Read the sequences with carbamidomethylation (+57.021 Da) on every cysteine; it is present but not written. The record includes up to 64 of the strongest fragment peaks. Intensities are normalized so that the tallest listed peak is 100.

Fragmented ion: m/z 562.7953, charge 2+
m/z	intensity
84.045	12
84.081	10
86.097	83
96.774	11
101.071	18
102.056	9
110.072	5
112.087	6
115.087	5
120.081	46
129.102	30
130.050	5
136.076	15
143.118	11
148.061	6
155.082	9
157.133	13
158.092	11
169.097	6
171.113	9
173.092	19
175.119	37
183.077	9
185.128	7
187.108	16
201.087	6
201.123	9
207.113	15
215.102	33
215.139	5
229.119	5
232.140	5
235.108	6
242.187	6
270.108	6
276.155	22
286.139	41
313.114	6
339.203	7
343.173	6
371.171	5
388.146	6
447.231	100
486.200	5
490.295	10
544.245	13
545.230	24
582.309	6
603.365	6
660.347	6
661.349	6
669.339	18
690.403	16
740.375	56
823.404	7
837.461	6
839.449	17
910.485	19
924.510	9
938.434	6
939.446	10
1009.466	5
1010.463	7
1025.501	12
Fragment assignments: {"86.10": "imm. L/I", "112.09": "imm. R-NH3", "136.08": "imm. Y", "143.12": "int. AV-CO", "158.09": "y(1)-NH3", "171.11": "int. AV", "175.12": "y(1)", "187.11": "a(2)", "215.10": "b(2)", "286.14": "b(3)", "447.23": "y(8)-NH3^2", "582.31": "y(4)", "669.34": "y(5)", "740.38": "y(6)", "839.45": "y(7)", "910.49": "y(8)", "1025.50": "y(9)"}
Hits:
1. VDAVASMLYR (99%)
Modifications: none; Calculated monoisotopic mass: 1123.5696 Da; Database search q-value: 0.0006; Residues the ladder does not order: M7-Y9

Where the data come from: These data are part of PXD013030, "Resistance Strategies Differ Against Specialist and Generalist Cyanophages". Experimental condition: organism: Synechococcus; treatment: cyanophage infection. Peptides were produced with trypsin as the protease. Recorded with HCD fragmentation (instrument: Q Exactive).